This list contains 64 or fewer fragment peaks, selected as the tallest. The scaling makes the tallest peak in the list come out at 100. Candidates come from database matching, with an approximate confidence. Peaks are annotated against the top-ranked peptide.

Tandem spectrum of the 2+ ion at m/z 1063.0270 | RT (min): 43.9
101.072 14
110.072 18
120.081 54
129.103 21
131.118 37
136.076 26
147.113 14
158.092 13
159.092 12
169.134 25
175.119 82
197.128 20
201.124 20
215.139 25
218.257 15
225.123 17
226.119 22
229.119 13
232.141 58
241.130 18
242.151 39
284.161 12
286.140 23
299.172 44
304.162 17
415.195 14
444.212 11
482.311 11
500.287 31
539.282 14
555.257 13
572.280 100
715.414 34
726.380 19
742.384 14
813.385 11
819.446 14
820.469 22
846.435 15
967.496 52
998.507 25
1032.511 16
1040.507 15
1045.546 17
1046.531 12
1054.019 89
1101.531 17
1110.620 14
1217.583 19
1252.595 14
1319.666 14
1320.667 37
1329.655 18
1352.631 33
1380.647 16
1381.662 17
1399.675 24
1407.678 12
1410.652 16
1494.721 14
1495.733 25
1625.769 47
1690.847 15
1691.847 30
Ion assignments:
ion	m/z
precursor-H2O^2	1054.019
y1	175.119
imm. F	120.081
y14	1625.769
y6	715.414
b4	500.287
imm. Y	136.076
a2	215.139
y17^2	998.507
y12	1399.675
b6	726.380
y2	304.162
y12-H2O	1381.662
b2-H2O	225.123
y9	1032.511
b12	1410.652
y11	1252.595
y3-NH3	415.195
imm. Q	101.072
y1-NH3	158.092
y14^2	813.385
First choice: EITRPEFGYGMEGLLQER (0.90)
Mods: none
Chemical formula: C93H145N25O30S
Mass error: +4.0 ppm
Bonds covered: 8 of 17
Neutral mass: 2124.039 Da
Order not shown by the fragments: I2-R4, P5-E6, G8-Y9, G10-E12, G13-Q16

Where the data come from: Proteolysis was carried out with trypsin. Data were collected on Q Exactive.